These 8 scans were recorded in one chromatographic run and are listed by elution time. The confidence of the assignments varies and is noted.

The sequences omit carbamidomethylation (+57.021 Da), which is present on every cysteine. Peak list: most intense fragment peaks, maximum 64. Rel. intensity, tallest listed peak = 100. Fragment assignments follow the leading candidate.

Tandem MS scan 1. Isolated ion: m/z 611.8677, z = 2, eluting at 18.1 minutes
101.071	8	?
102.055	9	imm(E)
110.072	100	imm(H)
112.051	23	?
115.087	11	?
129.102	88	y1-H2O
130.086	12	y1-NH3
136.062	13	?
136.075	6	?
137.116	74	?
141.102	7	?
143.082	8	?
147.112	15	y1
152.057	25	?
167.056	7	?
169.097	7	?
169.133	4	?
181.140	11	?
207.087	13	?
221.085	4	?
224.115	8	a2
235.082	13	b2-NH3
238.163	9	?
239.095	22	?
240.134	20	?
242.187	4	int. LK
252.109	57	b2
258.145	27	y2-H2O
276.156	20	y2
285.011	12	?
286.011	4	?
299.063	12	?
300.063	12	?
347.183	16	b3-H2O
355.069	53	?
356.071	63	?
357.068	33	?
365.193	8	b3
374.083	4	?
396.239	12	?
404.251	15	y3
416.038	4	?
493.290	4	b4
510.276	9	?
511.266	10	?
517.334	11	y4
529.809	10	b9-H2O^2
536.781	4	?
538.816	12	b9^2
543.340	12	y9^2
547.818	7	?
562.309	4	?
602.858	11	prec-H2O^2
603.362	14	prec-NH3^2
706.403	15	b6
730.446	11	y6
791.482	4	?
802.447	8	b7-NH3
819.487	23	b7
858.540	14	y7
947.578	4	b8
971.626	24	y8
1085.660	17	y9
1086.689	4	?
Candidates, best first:
1. HNLKNVIKEK, probability 0.99
Mass error: +1.2 ppm | Backbone bonds with an ion: 8 of 9

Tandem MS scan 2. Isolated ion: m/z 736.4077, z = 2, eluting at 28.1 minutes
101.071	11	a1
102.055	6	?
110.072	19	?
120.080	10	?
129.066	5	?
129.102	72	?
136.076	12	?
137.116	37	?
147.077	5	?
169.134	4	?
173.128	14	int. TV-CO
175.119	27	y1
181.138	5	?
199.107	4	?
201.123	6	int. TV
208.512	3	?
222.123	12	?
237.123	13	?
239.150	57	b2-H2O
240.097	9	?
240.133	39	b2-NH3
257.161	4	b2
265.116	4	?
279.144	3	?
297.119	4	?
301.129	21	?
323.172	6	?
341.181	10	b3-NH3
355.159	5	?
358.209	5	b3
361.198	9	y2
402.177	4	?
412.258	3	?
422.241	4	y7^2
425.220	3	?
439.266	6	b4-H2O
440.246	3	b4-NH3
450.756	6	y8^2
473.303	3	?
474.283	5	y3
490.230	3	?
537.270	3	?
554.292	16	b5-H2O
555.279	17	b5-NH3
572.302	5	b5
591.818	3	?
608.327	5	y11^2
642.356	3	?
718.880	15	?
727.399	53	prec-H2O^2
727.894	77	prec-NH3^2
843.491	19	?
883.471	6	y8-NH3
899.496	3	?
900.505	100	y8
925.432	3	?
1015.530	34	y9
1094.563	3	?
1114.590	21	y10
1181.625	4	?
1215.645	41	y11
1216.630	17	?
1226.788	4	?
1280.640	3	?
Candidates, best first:
1. QKTVDGPSGKLWR, probability 0.99
Mass error: +4.4 ppm | Backbone bonds with an ion: 8 of 12

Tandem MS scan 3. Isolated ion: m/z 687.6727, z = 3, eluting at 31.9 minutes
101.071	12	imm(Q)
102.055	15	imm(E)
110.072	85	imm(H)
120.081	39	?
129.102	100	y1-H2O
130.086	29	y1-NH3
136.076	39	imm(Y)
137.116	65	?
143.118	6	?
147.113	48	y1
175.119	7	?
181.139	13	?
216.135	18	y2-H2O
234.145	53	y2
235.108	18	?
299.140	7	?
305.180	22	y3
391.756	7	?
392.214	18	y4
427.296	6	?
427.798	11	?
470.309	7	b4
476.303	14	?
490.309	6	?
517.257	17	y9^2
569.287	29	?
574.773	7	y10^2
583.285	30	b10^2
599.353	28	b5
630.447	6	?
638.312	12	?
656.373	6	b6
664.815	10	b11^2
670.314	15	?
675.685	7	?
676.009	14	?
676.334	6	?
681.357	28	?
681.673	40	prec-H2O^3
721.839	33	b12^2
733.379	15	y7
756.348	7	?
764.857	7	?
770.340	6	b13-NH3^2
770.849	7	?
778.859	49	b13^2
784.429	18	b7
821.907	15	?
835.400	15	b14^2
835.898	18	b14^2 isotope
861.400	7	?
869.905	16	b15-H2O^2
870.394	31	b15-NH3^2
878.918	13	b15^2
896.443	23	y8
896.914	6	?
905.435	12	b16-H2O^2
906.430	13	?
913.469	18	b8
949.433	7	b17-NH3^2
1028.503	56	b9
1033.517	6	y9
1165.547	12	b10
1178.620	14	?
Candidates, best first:
1. RSLLEGQEDHYNNLSASK, probability 0.99
Mass error: +1.9 ppm | Backbone bonds with an ion: 14 of 17

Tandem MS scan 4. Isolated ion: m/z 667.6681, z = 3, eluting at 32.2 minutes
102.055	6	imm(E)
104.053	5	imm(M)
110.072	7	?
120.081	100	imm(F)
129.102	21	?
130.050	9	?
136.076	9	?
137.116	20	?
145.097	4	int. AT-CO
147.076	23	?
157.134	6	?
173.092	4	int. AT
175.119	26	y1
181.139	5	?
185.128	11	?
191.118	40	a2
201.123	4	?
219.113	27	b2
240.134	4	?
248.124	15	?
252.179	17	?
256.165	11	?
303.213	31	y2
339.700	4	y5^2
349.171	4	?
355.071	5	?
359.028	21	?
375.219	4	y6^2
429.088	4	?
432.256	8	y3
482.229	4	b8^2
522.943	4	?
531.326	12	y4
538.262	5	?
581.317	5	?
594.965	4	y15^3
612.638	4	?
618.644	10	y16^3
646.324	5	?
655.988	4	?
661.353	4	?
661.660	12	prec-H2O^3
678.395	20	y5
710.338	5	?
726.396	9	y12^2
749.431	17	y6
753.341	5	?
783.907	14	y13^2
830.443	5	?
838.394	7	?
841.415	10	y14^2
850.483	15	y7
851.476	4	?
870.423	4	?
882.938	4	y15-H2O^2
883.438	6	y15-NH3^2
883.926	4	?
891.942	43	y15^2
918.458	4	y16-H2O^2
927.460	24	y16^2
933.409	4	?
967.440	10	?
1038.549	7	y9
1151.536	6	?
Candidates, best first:
1. FATDDRKEGMTAFVEKR, probability 0.99
Mass error: +2.0 ppm | Backbone bonds with an ion: 13 of 16

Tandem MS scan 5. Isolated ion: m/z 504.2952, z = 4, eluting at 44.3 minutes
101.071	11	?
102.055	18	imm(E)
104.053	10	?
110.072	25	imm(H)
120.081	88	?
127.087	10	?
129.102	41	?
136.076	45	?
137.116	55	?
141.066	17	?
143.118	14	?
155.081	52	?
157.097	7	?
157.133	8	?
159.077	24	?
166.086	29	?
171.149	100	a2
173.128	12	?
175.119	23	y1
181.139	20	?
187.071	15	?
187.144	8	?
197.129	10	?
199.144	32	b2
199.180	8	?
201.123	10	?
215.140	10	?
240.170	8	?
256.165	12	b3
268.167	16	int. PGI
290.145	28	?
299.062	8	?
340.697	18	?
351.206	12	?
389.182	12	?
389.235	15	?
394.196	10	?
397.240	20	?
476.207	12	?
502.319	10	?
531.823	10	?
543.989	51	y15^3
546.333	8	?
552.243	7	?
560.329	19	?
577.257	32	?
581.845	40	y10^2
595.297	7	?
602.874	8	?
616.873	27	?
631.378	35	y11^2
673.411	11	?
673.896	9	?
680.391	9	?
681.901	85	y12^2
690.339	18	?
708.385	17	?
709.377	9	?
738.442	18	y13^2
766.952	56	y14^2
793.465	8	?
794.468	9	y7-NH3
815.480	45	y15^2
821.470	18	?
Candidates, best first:
1. VVGEPGITVTHLAVNRVPR, probability 0.99
Mass error: +1.7 ppm | Backbone bonds with an ion: 9 of 18

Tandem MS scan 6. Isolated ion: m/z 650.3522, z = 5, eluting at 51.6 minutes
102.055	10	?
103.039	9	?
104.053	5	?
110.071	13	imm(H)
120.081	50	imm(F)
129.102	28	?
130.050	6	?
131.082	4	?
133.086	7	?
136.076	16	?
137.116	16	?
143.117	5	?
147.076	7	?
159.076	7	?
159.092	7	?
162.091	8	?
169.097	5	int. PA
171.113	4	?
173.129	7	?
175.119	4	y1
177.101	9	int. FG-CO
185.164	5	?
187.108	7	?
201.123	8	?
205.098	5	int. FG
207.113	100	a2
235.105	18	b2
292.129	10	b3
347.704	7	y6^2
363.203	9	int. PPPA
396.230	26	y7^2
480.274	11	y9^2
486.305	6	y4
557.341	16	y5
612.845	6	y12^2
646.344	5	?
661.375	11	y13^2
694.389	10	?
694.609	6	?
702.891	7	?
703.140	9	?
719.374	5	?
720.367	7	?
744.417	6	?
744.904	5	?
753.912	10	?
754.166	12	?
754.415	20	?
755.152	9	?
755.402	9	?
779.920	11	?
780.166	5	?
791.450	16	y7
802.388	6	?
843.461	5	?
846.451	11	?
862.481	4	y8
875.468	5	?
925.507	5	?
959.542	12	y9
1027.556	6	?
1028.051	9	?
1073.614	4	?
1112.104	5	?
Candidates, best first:
1. SFGFGGSNVHIILRPNTQPPPAPAPHATLPR as its M+1 isotope, probability 0.75
2. SFGFGGSN(deam)VHIILRPNTQPPPAPAPHATLPR, probability 0.05
3. SFGFGGSNVHIILRPN(deam)TQPPPAPAPHATLPR, probability 0.05

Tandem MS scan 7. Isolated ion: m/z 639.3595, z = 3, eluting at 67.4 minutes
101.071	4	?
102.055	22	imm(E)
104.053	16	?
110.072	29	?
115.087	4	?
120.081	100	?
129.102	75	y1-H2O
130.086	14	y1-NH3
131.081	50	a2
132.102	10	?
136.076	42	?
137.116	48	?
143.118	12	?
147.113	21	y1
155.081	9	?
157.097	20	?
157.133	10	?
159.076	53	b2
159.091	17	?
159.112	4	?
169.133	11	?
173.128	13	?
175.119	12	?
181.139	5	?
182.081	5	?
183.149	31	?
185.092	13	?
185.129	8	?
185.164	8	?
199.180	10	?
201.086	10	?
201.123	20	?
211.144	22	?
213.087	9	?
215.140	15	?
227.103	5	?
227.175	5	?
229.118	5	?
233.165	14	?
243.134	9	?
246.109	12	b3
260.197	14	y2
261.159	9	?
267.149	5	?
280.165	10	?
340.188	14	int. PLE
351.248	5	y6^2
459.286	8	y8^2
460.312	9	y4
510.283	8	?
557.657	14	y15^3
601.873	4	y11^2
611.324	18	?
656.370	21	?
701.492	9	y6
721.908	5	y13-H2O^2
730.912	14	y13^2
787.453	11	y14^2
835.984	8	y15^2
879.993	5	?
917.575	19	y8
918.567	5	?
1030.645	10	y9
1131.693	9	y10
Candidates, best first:
1. SASPLEEATLSELKTVLK, probability 0.99
Mass error: +2.8 ppm | Backbone bonds with an ion: 12 of 17

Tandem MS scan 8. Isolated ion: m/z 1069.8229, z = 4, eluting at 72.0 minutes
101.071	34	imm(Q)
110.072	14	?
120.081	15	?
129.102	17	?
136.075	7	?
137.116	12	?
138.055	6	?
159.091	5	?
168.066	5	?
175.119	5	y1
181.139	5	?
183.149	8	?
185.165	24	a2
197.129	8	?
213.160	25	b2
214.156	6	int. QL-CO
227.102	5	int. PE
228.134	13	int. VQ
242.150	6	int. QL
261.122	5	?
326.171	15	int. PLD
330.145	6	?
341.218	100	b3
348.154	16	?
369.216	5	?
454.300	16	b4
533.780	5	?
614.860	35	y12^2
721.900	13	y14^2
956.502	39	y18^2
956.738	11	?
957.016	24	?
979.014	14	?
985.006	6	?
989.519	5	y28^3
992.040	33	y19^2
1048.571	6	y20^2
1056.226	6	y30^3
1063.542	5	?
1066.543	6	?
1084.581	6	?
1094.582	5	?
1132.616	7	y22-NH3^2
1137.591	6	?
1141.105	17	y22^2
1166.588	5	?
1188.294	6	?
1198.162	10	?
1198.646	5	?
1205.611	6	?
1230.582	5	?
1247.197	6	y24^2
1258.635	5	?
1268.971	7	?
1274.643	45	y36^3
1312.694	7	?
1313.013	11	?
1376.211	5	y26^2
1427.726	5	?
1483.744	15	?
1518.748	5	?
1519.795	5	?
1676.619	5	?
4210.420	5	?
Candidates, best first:
1. LVQLPLDSENSINTEEVINAIAPEKDVDGLTSINAGRLAR as its M+1 isotope, probability 0.85
Backbone bonds with an ion: 14 of 39

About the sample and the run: Sample: Homo sapiens. The fragments were produced by HCD.